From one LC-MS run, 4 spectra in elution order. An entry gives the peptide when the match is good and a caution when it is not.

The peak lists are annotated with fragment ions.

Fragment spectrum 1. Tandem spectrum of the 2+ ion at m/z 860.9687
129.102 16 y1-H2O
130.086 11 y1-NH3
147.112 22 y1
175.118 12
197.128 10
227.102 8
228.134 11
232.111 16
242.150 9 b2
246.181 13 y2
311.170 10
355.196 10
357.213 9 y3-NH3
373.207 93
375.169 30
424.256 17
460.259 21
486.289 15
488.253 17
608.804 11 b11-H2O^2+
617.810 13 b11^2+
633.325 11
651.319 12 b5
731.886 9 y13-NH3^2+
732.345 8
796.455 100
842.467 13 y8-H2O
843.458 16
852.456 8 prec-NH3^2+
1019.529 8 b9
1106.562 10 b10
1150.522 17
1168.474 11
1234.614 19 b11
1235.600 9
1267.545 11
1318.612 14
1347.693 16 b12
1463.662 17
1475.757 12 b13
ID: LQQSH[Carbamidomethyl]PLSASQIQVK
Assignment confidence: 70%

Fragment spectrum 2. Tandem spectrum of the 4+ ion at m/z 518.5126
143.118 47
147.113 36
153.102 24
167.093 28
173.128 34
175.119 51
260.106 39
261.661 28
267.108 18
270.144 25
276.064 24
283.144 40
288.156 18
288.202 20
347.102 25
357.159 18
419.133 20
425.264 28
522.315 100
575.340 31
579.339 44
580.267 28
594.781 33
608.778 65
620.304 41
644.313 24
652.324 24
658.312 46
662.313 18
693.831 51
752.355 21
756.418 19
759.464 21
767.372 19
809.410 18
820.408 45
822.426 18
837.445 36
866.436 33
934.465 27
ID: not identified

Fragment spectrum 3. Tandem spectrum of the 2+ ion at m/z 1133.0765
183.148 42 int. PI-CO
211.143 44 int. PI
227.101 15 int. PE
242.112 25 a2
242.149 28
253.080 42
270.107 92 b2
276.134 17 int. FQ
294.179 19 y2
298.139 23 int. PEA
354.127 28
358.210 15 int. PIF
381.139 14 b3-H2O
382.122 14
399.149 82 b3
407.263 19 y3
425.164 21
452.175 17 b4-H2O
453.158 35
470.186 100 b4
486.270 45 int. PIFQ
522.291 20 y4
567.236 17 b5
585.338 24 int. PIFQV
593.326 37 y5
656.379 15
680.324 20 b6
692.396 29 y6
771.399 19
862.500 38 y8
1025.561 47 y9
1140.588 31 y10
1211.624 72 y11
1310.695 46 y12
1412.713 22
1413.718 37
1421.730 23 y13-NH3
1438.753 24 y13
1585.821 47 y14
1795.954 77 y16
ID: D[Carbamidomethyl]PEAPIFQVADYGIVADLFK
Assignment confidence: 30%
Other possibilities: [Carbamidomethyl]-DPEAPIFQVADYGIVADLFK - 25%
The peaks do not settle the modification site.

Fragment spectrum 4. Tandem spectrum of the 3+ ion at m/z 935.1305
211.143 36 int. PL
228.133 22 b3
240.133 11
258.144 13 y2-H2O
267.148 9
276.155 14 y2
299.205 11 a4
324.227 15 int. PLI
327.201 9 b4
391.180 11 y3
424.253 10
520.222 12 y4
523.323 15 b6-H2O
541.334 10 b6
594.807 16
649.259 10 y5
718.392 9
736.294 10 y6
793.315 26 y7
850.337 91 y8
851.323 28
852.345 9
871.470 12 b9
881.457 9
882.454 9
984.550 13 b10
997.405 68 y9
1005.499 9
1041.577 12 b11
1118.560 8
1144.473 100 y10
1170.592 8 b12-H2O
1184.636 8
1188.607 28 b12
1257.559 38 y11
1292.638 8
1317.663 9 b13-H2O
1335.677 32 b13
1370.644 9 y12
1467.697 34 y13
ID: AVGVTIGC[Carbamidomethyl]ILGM[Oxidation]FPLIFFGGSEEDEK selected as M+1
Assignment confidence: 99%
Chemical formula: C127H196N28O39S2; Calculated mass: 2801.3656 Da; Cleavages seen: 19 of 25; Order not shown by the fragments: A1-G3, T5-I6, G7-I9, E25-K26

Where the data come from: Source species: Mus musculus. Sample details: genotype: wild type. Proteins were digested with trypsin. Fragment spectra were generated by HCD and measured on Q Exactive Plus.